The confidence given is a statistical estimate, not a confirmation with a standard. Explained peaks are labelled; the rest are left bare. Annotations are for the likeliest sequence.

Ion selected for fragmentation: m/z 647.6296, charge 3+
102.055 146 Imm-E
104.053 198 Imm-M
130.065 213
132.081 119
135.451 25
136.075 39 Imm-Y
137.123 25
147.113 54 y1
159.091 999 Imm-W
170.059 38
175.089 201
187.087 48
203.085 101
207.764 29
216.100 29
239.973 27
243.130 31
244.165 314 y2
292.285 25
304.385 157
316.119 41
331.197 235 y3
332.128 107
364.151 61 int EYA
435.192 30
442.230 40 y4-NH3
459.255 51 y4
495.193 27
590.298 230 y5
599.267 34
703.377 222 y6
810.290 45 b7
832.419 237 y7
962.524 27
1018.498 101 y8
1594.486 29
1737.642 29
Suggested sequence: MGEYAEELWELMQSPK (99%)
Mods: none | Chemical formula: C86H129N19O28S2 | Mass error: -1.3 ppm | Explained intensity: 68% | Backbone bonds with an ion: 9 of 15 | Measured neutral mass: 1939.867 Da | Order not fixed by the main ion series: M1-E7

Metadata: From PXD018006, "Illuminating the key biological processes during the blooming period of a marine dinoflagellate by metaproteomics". Derived from Prorocentrum donghaiense. Experimental condition: material: cells (field phytoplankton); setting: coastal sea, dinoflagellate bloom area; extract: tryptic peptides, high-pH reversed-phase fraction. The sample was digested using trypsin. Spectra from Q Exactive HF, fragmentation method HCD.